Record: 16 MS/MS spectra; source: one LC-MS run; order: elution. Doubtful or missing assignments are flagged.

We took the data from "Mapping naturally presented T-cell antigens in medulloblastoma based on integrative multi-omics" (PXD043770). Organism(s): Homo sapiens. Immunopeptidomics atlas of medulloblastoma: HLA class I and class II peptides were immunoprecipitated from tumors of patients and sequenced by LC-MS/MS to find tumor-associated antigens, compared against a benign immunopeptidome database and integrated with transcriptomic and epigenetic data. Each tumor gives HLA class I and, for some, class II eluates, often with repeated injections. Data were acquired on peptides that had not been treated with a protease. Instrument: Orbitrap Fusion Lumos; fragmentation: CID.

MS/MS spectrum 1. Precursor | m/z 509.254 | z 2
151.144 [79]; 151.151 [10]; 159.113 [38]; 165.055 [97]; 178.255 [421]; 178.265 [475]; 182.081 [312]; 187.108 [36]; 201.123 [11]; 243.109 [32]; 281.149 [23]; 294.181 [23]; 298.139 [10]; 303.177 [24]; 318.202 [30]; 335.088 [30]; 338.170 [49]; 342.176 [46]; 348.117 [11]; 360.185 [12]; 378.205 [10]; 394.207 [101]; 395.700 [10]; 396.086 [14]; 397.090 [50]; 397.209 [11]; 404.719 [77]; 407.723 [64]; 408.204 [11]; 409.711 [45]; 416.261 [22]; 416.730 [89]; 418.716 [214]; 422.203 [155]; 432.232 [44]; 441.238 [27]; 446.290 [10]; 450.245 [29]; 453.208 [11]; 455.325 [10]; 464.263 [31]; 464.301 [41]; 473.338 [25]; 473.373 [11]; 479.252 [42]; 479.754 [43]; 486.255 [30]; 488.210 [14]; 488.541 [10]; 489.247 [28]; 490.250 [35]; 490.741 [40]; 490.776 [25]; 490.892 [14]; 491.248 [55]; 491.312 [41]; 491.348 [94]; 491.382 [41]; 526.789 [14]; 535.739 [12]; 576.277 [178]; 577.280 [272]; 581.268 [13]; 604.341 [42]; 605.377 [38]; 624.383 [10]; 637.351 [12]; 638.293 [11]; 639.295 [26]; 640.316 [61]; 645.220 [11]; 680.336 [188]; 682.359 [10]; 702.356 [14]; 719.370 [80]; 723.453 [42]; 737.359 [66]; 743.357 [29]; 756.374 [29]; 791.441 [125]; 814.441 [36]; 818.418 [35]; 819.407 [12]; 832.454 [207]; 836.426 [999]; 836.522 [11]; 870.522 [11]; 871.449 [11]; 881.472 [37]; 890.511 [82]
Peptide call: DSIHQVGVY
Chance of being right: 99%
Matched peaks: 182.08: y1 | 281.15: y2 | 298.14: b3-H2O | 338.17: y3 | 409.71: b8-H2O++ | 418.72: b8++ | 453.21: b4 | 581.27: b5 | 680.34: b6 | 702.36: y6 | 737.36: b7 | 818.42: b8-H2O | 836.43: b8
Another precursor seems to contribute: SVLDTSLQR (2+, m/z 509.78): 187.11: b2 | 303.18: y2 | 416.26: y3 | 604.34: y5 | 719.37: y6 | 832.45: y7

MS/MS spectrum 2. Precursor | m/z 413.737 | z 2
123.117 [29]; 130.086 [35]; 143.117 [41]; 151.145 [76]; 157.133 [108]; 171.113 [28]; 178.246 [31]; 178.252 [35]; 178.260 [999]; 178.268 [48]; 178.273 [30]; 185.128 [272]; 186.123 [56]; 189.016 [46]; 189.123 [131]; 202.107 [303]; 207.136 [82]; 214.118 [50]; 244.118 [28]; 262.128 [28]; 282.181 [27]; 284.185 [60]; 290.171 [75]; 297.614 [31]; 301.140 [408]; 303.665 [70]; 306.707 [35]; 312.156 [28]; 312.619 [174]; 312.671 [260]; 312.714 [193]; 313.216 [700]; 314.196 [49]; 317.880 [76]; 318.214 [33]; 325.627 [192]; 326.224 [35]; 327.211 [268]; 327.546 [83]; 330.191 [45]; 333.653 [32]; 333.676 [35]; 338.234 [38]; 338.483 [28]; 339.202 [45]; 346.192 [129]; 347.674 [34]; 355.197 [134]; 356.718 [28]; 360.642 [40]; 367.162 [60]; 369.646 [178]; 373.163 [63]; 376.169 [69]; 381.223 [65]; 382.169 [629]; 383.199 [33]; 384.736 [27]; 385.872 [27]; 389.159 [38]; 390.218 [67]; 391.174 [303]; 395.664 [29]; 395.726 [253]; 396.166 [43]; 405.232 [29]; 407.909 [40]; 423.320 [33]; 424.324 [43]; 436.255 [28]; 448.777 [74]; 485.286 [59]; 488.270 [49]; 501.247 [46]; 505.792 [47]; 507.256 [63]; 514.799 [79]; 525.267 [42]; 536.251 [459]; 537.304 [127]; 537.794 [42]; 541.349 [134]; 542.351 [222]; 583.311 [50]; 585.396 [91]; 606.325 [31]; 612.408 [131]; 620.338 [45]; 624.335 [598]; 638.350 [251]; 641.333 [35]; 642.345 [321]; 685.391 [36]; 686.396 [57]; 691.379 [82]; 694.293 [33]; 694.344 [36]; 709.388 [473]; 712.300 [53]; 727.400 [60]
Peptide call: IAPGPTTAV
Chance of being right: 99%
Matched peaks: 157.13: a2 | 171.11: y2-H2O | 185.13: b2 | 189.12: y2 | 282.18: b3 | 290.17: y3 | 339.20: b4 | 436.26: b5 | 488.27: y5 | 525.27: int. PGPTTA | 537.30: b6 | 620.34: b7-H2O | 624.34: y7-H2O | 638.35: b7 | 642.35: y7 | 691.38: b8-H2O | 709.39: b8

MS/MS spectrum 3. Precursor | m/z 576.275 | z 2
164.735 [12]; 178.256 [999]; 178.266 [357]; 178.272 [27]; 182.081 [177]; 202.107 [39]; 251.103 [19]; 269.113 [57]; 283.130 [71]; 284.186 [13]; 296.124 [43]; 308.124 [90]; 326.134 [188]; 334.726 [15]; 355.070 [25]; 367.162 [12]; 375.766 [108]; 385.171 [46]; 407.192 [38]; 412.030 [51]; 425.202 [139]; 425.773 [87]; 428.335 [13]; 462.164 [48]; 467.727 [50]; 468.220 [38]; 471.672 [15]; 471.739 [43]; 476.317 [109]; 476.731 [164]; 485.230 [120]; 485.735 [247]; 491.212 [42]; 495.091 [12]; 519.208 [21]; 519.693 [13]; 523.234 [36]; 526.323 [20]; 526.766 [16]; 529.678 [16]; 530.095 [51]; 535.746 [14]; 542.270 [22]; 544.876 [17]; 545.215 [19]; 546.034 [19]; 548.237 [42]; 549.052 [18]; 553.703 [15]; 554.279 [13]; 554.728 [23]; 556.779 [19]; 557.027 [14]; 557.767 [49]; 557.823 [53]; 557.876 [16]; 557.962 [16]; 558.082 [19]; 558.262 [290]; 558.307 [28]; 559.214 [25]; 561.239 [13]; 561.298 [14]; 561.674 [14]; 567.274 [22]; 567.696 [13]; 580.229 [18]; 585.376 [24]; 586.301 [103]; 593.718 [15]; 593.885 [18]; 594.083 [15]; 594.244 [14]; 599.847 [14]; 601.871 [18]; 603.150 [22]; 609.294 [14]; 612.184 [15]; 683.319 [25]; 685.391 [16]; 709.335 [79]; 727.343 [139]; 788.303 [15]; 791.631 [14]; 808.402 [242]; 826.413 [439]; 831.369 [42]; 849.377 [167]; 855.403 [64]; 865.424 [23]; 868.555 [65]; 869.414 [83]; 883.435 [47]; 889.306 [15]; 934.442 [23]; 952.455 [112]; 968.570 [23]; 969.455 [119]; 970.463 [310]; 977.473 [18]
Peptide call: ELM[+15.9949]HSIVGSY
Chance of being right: 85%
Runners-up: none of these [15%]
Matched peaks: 182.08: y1 | 251.10: y2-H2O | 269.11: y2 | 308.12: y3-H2O | 326.13: y3 | 407.19: y4-H2O | 425.20: y4 | 476.73: b9-H2O++ | 485.74: b9++ | 709.34: b6-H2O | 727.34: b6 | 808.40: b7-H2O | 826.41: b7 | 865.42: b8-H2O | 883.44: b8 | 952.46: b9-H2O | 970.46: b9

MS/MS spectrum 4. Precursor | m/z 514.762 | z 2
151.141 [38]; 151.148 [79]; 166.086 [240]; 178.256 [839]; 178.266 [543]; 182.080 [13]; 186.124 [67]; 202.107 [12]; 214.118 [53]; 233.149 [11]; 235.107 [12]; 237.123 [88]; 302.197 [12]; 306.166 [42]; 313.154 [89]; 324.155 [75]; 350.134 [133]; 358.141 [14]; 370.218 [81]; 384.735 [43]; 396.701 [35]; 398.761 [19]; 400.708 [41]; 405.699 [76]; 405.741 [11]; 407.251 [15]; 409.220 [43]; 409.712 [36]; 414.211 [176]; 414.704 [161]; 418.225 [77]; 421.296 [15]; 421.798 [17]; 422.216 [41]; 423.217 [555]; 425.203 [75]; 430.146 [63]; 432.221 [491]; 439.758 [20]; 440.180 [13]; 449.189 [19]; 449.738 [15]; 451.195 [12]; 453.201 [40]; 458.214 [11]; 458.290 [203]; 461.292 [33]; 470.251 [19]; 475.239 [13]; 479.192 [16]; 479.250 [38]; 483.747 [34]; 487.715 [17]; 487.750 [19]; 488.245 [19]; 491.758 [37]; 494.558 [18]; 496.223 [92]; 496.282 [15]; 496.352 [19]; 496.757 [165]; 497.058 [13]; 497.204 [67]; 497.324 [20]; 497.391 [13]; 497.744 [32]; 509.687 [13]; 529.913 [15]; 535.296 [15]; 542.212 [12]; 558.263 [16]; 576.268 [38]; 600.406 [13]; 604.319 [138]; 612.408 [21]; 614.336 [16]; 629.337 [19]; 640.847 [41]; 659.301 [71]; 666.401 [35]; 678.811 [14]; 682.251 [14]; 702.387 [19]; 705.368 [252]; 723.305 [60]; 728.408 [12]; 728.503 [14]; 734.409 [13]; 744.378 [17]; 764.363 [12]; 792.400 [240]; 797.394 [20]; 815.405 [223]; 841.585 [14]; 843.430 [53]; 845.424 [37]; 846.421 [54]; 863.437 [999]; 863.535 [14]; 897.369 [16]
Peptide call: NVRSFTSAF
Chance of being right: 99%
Matched peaks: 166.09: y1 | 186.12: a2 | 214.12: b2 | 235.11: int. SF | 237.12: y2 | 324.16: y3 | 370.22: b3 | 396.70: b7++ | 423.22: b8-H2O++ | 425.20: y4 | 432.22: b8++ | 604.32: b5 | 659.30: y6 | 705.37: b6 | 792.40: b7 | 797.39: y7-H2O | 815.41: y7 | 845.42: b8-H2O | 863.44: b8

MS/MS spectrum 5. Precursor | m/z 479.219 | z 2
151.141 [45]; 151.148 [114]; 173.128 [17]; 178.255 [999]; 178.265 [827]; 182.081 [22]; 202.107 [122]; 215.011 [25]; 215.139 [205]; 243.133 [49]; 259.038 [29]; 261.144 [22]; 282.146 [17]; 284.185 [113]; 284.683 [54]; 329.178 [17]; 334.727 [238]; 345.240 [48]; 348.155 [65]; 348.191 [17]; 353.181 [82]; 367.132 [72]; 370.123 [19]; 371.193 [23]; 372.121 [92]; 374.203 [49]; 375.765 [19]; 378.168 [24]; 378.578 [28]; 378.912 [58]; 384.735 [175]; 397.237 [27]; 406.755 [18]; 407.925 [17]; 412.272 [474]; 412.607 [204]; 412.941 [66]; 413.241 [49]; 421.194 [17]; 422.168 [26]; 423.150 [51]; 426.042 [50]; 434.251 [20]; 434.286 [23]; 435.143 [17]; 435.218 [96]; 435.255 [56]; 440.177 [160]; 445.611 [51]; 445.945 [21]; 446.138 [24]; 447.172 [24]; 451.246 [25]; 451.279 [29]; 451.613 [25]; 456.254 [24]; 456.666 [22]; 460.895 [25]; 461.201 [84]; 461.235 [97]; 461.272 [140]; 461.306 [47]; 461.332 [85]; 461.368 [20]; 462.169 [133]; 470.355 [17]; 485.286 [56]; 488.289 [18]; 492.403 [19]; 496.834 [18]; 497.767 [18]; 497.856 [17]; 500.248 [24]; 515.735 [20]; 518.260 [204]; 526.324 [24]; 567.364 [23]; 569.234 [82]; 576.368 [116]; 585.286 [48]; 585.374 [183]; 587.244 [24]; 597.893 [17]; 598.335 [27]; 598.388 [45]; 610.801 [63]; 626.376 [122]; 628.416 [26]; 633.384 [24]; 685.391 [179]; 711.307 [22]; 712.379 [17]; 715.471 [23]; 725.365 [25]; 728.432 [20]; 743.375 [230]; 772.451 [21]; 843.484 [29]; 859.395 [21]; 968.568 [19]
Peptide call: EVAAFSNGY
Chance of being right: 90%
Matched peaks: 182.08: y1 | 282.15: b3-H2O | 353.18: b4-H2O | 371.19: b4 | 422.17: y4-H2O | 423.15: y4-NH3 | 440.18: y4 | 500.25: b5-H2O | 518.26: b5 | 569.23: y5-H2O | 587.24: y5 | 711.31: y7-H2O

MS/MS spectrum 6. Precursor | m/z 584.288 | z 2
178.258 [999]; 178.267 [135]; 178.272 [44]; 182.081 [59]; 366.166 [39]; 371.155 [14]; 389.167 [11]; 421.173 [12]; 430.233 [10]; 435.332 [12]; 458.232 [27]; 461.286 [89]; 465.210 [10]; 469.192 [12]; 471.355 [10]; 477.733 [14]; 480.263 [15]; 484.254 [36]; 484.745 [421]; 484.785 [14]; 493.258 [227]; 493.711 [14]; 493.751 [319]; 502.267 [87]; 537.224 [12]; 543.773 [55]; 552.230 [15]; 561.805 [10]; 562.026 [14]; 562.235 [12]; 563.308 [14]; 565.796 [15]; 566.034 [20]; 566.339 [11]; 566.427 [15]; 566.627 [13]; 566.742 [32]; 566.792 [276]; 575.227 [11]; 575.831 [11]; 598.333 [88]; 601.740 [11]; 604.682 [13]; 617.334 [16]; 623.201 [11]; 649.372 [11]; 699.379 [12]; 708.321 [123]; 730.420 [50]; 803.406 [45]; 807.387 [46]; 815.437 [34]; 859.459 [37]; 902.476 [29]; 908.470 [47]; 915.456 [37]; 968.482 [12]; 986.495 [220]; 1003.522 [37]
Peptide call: HIYAITDTAY
Chance of being right: 90%
Matched peaks: 182.08: y1 | 389.17: int. TDTA | 458.23: b8++ | 469.19: y4 | 484.75: b9-H2O++ | 493.75: b9++ | 552.23: y5-H2O | 598.33: b5 | 699.38: b6 | 915.46: b8 | 968.48: b9-H2O | 986.50: b9

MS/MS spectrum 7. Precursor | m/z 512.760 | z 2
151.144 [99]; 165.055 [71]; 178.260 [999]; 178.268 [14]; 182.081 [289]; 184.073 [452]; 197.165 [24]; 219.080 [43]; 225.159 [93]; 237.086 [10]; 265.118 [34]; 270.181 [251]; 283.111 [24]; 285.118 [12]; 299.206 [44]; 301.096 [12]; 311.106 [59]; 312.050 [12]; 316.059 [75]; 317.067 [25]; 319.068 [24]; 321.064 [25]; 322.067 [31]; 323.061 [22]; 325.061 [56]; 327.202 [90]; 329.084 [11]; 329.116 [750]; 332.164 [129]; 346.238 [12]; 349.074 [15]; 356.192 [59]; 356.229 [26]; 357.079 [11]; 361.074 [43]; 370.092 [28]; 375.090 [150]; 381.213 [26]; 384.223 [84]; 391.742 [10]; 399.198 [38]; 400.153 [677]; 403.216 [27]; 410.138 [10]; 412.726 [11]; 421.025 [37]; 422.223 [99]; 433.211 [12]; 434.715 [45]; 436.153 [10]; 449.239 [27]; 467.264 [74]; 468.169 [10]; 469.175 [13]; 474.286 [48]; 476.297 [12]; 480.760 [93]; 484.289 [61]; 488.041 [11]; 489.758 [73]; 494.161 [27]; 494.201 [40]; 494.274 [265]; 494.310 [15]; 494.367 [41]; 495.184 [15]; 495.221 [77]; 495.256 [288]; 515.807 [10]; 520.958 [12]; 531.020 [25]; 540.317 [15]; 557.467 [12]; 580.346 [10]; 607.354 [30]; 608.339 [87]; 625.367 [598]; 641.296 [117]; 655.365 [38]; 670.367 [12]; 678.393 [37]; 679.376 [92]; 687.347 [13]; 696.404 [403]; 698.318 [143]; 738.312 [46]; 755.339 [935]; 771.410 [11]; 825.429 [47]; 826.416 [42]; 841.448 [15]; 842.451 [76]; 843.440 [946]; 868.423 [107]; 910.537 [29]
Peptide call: GVIGGQLAM[+15.9949]Y
Chance of being right: 99%
Matched peaks: 182.08: y1 | 219.08: int. AM[+15.9949] | 265.12: y2-CH4SO | 270.18: b3 | 299.21: a4 | 311.11: y2-H2O | 327.20: b4 | 329.12: y2 | 332.16: int. LAM[+15.9949] | 356.19: int. IGGQ | 356.23: a5 | 384.22: b5 | 400.15: y3 | 449.24: y4-CH4SO | 480.76: parent-CH4SO++ | 494.27: b6-H2O | 495.26: b6-NH3 | 607.35: b7-H2O | 608.34: b7-NH3 | 625.37: b7 | 641.30: y5 | 678.39: b8-H2O | 679.38: b8-NH3 | 696.40: b8 | 698.32: y6 | 738.31: y7-NH3 | 755.34: y7 | 825.43: b9-H2O | 826.42: b9-NH3 | 843.44: b9 | 868.42: y8

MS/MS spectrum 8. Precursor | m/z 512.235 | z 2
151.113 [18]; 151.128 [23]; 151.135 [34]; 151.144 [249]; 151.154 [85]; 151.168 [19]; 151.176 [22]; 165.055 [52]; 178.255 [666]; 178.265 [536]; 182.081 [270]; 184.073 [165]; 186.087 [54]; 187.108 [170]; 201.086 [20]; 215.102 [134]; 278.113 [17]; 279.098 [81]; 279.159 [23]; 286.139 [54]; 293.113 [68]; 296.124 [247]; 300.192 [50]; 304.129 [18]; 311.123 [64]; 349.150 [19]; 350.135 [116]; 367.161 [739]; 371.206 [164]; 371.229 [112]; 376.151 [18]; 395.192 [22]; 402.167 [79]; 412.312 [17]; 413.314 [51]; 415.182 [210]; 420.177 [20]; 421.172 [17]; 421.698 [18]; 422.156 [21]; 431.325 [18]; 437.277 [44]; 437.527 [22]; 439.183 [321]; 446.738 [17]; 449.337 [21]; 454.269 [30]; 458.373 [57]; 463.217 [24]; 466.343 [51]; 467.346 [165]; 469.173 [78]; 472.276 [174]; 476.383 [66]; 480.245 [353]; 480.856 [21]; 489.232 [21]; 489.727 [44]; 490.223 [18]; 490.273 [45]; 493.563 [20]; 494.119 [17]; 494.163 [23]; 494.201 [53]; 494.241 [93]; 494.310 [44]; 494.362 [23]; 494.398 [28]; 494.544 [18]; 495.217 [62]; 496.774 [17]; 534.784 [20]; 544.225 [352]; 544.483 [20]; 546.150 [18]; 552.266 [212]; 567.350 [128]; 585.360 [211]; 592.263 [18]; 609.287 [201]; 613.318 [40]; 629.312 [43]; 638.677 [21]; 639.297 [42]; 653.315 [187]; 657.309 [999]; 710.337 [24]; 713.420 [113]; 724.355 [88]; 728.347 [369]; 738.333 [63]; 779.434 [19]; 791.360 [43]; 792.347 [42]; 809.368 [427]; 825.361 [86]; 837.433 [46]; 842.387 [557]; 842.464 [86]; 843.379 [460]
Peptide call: DVAEEIANY
Chance of being right: 99%
Matched peaks: 182.08: y1 | 186.09: int. AN | 187.11: a2 | 201.09: int. AE | 215.10: b2 | 278.11: y2-H2O | 279.10: y2-NH3 | 286.14: b3 | 296.12: y2 | 349.15: y3-H2O | 350.14: y3-NH3 | 367.16: y3 | 415.18: b4 | 463.22: y4-NH3 | 480.25: y4 | 544.23: b5 | 592.26: y5-NH3 | 609.29: y5 | 629.31: a6 | 639.30: b6-H2O | 657.31: b6 | 710.34: b7-H2O | 728.35: b7 | 738.33: y6 | 791.36: y7-H2O | 792.35: y7-NH3 | 809.37: y7 | 825.36: b8-NH3 | 842.39: b8

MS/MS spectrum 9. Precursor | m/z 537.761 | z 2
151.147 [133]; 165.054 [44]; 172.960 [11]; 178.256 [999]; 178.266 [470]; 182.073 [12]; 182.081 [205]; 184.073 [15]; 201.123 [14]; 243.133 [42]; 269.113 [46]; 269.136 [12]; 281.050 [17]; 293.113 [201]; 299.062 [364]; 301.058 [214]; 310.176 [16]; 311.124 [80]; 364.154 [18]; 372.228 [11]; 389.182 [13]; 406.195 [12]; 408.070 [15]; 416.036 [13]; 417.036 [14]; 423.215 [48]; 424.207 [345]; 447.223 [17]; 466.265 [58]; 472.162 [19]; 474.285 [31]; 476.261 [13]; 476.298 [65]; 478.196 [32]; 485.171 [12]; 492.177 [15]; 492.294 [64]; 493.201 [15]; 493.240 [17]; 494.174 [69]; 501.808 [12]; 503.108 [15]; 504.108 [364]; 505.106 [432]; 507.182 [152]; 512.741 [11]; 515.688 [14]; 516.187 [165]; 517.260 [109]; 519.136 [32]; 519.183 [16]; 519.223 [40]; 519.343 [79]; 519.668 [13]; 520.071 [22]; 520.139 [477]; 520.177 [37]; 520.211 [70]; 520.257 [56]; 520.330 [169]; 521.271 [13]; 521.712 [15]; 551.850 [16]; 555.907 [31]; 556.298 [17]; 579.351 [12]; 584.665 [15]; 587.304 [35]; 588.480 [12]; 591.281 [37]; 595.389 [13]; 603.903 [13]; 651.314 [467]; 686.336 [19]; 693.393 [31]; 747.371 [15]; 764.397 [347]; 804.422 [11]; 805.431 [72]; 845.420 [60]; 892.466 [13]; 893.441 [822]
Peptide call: YPQYVIEY
Chance of being right: 65%
Runners-up: none of these [35%]
Matched peaks: 182.08: y1 | 293.11: y2-H2O | 311.12: y2 | 389.18: b3 | 406.20: y3-H2O | 424.21: y3 | 651.31: b5 | 686.34: y5 | 747.37: b6-NH3 | 764.40: b6 | 893.44: b7

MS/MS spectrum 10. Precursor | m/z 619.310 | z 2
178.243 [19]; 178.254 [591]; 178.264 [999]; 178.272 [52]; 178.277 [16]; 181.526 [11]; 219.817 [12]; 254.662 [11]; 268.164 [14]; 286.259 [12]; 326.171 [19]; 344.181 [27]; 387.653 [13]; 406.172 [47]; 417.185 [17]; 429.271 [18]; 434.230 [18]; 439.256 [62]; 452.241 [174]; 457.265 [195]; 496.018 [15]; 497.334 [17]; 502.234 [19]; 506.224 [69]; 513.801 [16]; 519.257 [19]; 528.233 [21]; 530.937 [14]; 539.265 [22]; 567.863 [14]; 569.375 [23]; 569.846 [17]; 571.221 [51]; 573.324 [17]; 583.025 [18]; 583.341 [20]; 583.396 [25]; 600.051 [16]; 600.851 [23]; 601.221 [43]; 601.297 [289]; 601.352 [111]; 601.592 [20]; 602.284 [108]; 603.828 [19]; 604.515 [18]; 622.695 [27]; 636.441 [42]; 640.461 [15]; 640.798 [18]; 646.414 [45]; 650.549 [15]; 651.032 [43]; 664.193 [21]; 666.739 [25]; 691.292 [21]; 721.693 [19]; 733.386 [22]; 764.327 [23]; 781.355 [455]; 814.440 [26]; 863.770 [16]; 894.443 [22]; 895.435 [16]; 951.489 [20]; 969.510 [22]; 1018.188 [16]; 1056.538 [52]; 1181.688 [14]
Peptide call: ETILPIM[+15.9949]NQY
Chance of being right: 99%
Matched peaks: 326.17: b3-H2O | 344.18: b3 | 406.17: y3-H2O | 429.27: a4 | 439.26: b4-H2O | 457.27: b4 | 571.22: y4 | 764.33: y6-NH3 | 781.36: y6 | 814.44: b7 | 894.44: y7 | 1056.54: b9

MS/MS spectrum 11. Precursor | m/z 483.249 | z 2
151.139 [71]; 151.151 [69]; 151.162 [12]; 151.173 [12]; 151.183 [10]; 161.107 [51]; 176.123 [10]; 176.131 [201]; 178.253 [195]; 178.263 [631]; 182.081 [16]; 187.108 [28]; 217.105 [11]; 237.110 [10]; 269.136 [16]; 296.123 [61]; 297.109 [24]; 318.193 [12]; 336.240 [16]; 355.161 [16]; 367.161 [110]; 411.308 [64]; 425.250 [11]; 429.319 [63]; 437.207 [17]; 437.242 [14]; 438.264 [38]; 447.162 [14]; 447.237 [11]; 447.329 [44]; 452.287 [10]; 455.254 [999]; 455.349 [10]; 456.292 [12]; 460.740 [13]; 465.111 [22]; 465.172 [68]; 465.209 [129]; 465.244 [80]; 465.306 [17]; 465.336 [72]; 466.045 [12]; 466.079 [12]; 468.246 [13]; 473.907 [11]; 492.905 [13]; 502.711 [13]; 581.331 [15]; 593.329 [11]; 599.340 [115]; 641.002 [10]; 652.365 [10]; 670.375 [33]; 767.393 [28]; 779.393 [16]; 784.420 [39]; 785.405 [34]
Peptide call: SVADIIANY
Chance of being right: 90%
Matched peaks: 182.08: y1 | 187.11: b2 | 296.12: y2 | 355.16: b4-H2O | 367.16: y3 | 468.25: b5-H2O | 581.33: b6-H2O | 593.33: y5 | 599.34: b6 | 652.37: b7-H2O | 670.38: b7 | 767.39: b8-NH3 | 779.39: y7 | 784.42: b8

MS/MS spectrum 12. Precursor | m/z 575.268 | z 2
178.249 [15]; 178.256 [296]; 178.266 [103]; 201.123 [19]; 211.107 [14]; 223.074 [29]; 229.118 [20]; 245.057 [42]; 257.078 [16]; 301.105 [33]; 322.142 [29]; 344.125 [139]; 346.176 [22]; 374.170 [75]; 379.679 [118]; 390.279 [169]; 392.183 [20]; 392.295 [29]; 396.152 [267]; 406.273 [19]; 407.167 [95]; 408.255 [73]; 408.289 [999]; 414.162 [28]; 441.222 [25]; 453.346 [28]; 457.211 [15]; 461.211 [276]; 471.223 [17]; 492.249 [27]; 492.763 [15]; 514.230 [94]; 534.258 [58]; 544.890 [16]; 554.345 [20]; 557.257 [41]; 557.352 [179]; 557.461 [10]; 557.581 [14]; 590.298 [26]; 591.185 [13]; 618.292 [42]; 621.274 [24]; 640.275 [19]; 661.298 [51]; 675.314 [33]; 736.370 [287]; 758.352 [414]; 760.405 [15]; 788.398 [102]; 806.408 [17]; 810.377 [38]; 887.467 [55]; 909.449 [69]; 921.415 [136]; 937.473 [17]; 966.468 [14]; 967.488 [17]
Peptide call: no confident match

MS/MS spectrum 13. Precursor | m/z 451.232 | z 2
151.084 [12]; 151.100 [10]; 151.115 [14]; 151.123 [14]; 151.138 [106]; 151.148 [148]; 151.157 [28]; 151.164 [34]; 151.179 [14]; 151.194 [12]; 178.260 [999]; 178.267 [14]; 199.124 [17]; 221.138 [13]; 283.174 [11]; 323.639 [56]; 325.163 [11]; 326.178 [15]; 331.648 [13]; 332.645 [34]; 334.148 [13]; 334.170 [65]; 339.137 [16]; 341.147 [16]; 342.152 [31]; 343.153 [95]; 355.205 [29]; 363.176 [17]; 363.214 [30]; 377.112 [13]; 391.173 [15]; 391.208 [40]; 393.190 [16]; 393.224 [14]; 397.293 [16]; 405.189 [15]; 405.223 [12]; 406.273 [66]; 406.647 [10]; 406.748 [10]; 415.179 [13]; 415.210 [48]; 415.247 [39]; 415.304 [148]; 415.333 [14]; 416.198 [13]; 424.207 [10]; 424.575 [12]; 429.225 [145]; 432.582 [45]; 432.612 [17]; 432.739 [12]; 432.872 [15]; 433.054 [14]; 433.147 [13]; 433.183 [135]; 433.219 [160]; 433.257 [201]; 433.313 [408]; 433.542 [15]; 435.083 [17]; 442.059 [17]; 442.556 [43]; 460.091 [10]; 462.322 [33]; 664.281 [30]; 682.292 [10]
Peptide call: no peptide assigned

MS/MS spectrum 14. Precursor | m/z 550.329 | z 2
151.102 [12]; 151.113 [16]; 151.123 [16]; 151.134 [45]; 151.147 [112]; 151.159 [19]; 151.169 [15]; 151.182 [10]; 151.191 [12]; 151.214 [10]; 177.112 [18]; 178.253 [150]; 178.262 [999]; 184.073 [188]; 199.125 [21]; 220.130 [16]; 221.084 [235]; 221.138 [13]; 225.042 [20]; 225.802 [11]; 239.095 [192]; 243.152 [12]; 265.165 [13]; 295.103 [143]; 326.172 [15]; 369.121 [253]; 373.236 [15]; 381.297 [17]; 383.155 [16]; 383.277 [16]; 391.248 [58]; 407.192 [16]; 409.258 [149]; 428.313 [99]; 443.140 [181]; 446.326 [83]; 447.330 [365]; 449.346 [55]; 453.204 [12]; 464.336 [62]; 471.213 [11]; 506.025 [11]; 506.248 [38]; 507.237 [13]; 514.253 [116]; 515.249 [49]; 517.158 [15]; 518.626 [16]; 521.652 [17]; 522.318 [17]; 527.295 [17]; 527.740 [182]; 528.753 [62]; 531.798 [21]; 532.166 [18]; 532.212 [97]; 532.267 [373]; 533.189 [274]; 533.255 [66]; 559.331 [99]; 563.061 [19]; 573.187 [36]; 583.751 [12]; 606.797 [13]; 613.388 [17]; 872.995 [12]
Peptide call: no confident match

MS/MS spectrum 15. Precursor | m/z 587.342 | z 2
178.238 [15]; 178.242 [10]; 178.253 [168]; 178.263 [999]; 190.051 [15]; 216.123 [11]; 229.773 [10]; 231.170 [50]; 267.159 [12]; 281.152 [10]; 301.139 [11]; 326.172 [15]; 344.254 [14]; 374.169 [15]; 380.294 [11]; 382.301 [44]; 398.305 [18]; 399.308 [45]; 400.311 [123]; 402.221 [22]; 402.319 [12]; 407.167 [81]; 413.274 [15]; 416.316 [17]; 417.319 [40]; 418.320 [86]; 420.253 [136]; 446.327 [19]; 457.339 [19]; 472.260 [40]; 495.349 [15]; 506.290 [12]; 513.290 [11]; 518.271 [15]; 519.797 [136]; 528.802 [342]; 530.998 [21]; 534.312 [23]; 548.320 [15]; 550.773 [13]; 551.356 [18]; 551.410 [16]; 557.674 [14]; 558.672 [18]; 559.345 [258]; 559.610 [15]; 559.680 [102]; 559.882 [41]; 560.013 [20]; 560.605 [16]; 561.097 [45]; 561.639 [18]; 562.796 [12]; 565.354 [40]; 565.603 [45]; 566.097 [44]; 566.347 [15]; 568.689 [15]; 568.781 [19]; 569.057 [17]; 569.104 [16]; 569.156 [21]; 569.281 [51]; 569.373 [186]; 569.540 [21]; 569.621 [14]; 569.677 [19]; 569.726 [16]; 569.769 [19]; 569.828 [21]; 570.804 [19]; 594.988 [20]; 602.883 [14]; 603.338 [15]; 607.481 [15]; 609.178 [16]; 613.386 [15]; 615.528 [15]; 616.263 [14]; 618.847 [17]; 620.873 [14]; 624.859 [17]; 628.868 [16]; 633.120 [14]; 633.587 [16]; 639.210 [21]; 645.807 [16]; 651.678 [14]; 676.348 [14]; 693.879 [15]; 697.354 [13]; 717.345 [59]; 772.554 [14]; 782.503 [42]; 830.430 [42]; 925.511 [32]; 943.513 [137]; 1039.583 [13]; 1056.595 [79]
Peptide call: EVYPVELLLV
Chance of being right: 90%
Matched peaks: 231.17: y2 | 344.25: y3 | 374.17: b3-H2O | 457.34: y4 | 717.35: b6 | 782.50: y7 | 830.43: b7 | 925.51: b8-H2O | 943.51: b8 | 1056.60: b9

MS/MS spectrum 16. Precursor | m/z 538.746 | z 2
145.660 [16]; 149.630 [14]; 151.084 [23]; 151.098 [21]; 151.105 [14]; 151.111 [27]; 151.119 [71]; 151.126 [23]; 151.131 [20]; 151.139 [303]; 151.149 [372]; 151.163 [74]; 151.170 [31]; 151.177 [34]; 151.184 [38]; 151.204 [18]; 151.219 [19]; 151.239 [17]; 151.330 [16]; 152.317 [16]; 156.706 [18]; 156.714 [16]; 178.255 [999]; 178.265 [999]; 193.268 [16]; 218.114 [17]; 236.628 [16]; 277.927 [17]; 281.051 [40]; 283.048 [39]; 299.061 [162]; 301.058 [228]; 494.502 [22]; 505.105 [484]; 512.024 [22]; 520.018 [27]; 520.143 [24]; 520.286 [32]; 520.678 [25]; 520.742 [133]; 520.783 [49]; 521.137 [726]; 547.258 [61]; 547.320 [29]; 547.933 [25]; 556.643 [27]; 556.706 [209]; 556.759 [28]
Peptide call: none found